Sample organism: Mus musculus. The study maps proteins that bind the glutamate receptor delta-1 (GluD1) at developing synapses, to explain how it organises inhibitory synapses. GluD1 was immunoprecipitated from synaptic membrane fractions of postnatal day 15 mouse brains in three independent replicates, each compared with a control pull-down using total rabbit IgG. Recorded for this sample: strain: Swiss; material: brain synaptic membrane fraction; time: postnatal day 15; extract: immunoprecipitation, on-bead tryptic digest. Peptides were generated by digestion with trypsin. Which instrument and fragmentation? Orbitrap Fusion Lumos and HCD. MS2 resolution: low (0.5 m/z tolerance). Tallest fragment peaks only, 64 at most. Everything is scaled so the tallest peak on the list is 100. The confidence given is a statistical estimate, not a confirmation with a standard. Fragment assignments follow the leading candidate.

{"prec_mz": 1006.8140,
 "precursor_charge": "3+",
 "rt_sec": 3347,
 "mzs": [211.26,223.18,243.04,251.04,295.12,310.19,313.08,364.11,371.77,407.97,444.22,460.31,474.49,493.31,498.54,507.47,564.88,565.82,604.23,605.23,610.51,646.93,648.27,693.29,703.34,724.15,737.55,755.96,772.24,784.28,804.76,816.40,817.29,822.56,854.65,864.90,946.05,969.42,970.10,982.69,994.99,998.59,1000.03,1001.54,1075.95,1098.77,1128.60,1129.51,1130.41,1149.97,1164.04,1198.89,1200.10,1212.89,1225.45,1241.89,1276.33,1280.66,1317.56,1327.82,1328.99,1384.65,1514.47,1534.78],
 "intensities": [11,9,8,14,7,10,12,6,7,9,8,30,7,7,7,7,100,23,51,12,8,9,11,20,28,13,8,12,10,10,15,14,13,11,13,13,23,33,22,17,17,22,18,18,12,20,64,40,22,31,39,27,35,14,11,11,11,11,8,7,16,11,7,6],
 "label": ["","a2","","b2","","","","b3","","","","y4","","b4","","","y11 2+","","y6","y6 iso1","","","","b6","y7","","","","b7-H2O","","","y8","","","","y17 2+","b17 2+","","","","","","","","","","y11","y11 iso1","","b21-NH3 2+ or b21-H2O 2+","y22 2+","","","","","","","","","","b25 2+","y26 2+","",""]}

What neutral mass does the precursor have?
3017.420 Da, where the mass equals 3 times (m/z − 1.00728).

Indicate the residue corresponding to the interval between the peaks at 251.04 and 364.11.
A residue mass of 113.08, that of leucine or isoleucine (L/I), matches the observed gap of 113.07.

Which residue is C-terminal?
The residue is arginine (R).

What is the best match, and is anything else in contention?
SYLEEAPERSEGVQDAEPQSLVGSPSTR
Assignment confidence: near certain

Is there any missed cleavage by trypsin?
1 in total, after R9.

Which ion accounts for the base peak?
What appears at m/z 564.88 is y11 2+, namely the last 11 residues (PQSLVGSPSTR), charge 2+.

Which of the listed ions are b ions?
b2, b3, b4, b6, b17 and b25.

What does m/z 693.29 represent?
m/z 693.29, ion b6, the first 6 residues (SYLEEA), charge 1+.